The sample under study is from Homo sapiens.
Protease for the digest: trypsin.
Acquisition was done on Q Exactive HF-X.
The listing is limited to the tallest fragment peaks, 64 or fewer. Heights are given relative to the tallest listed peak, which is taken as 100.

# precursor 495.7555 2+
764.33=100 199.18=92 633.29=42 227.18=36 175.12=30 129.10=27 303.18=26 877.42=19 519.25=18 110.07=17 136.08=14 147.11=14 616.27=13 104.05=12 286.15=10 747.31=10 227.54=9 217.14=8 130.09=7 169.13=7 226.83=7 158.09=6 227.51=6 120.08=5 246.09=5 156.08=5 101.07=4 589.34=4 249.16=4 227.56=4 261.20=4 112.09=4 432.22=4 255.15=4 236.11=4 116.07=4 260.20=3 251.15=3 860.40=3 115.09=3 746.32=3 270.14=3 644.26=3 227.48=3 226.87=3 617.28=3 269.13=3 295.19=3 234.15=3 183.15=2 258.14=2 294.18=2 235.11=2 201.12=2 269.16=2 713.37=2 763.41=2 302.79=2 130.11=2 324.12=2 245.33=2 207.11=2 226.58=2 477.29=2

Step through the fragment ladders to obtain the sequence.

The 2+ precursor at m/z 495.7555 corresponds to a neutral mass of 989.496 Da.

In the y series, reading runs from the C-terminus and begins at water plus a proton (19.018):
y1 175.12: +156.10 = R
y2 303.18: +128.06 = Q
y3 432.22: +129.04 = E
y4 519.25: +87.03 = S
y5 633.29: +114.04 = N
y6 764.33: +131.04 = M
y7 877.42: +113.09 = L/I
Last y ion to MH+: 113.08 = L/I

The assignment is LLMNSEQR, and calculation gives its mass as 989.496 Da. These steps cannot tell L from I.

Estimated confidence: 0.99
Explained peaks:
* 101.07 = immonium Q
* 104.05 = immonium M
* 112.09 = immonium R-NH3
* 158.09 = y1-NH3
* 175.12 = y1
* 199.18 = a2
* 227.18 = b2
* 246.09 = internal MN
* 286.15 = y2-NH3
* 303.18 = y2
* 432.22 = y3
* 519.25 = y4
* 616.27 = y5-NH3
* 633.29 = y5
* 746.32 = y6-H2O
* 747.31 = y6-NH3
* 764.33 = y6
* 860.40 = y7-NH3
* 877.42 = y7